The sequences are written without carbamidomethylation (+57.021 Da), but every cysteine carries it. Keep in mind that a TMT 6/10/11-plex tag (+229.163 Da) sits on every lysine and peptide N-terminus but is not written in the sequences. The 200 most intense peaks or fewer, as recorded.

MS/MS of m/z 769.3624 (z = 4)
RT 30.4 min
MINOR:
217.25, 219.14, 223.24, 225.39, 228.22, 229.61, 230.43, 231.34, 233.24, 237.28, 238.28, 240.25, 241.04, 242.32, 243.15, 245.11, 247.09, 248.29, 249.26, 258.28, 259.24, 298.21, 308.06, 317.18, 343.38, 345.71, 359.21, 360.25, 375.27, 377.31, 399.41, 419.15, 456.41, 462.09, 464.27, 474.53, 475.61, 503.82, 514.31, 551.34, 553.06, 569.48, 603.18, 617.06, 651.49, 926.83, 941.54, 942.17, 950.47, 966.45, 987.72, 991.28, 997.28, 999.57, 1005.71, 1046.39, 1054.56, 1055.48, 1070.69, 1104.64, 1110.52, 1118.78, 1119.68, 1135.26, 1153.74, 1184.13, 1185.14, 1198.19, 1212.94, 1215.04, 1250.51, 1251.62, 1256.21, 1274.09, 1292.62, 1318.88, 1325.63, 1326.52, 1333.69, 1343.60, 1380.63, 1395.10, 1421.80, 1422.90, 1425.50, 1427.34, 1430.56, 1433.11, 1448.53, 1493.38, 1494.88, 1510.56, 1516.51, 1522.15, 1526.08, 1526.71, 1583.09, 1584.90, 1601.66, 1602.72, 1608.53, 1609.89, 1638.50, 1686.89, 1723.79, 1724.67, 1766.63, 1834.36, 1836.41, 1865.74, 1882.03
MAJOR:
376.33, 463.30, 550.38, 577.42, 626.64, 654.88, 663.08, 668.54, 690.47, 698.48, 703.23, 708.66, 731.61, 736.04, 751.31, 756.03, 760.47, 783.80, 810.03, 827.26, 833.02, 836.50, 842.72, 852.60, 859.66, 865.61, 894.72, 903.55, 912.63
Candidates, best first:
1. ILLVDS[Phospho]PGM[Oxidation]GNADDEQQEEGTSSK (prob. 0.99)
Mods: phosphorylation on S6 and oxidation on M9
Chemical formula: C118[13C]8H207N30[15N]2O52PS
Matched intensity: 49%
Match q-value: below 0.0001
Observed mass: 3073.420 Da
What each peak is:
* 376.33 = y(1)
* 463.30 = y(2)
* 550.38 = y(3)
* 651.49 = y(4)
* 708.66 = y(5)
* 966.45 = y(7)
* 827.26 = y(13)^2
* 912.63 = y(15)^2
* 343.38 = b(1)
* 456.41 = b(2)
* 569.48 = b(3)
* 668.54 = b(4)
* 950.47 = b(6)
* 1104.64 = b(8)
* 553.06 = b(8)^2
* 1251.62 = b(9)
* 626.64 = b(9)^2
* 654.88 = b(10)^2
* 926.83 = b(15)^2
* 991.28 = b(16)^2
* 1119.68 = b(18)^2
* 1184.13 = b(19)^2
* 690.47 = y(5)-H2O
* 903.55 = y(15)-H2O^2
* 1005.71 = y(17)-H2O^2
* 852.60 = b(6)-H3PO4
* 503.82 = b(8)-H3PO4^2
* 663.08 = b(11)-H3PO4^2
* 698.48 = b(12)-H3PO4^2
* 756.03 = b(13)-H3PO4^2
* 942.17 = b(16)-H3PO4^2
* 1070.69 = b(18)-H3PO4^2
* 1135.26 = b(19)-H3PO4^2
* 377.31 = y(1)+i
* 464.27 = y(2)+i
* 551.34 = y(3)+i

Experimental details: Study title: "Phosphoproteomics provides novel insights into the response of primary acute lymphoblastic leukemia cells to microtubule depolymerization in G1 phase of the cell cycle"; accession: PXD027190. The analysed material came from Homo sapiens. The sample: strain: ALL-5 primary acute lymphoblastic leukemia cells; material: cells (G1 phase, elutriated); health: acute lymphoblastic leukemia; medium: Iscove's Modified Dulbecco's Medium with supplements; extract: phosphopeptide enriched (TiO2 and Fe-NTA). The protease used was trypsin. Mass spectrometer used: Orbitrap Fusion Lumos. The fragment scans are low resolution (about ±0.5 m/z).